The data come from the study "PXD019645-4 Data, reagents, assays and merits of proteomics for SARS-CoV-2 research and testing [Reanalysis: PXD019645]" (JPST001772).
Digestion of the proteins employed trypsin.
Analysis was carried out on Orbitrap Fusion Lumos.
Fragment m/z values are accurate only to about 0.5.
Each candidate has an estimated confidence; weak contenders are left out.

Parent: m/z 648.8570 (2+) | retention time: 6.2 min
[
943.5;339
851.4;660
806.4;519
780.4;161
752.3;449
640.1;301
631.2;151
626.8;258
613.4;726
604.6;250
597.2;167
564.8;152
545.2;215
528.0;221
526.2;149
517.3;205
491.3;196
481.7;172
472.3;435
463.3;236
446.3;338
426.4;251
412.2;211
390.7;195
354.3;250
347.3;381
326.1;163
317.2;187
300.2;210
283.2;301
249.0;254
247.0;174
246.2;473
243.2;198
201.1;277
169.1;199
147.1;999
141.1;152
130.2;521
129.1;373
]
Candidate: APGQHGGFVVTVK
ID confidence: very strong
Calculated mass: 1295.6986 Da; Precursor error: +0.6 ppm; Backbone bonds with an ion: 9 of 12; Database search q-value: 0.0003; Residues the ladder does not order: G3-Q4, G6-F8
Fragment ions: 129.1: y(1)-H2O | 141.1: a(2) | 147.1: y(1) | 169.1: b(2) | 246.2: y(2) | 326.1: a(4) | 347.3: y(3) | 426.4: b(9)++ | 446.3: y(4) | 463.3: a(5) | 472.3: y(9)++ | 491.3: b(5) | 526.2: b(11)++ | 564.8: y(11)++ | 613.4: y(12)++ | 640.1: precursor-H2O++ | 752.3: b(8) | 806.4: y(8) | 851.4: b(9) | 943.5: y(9)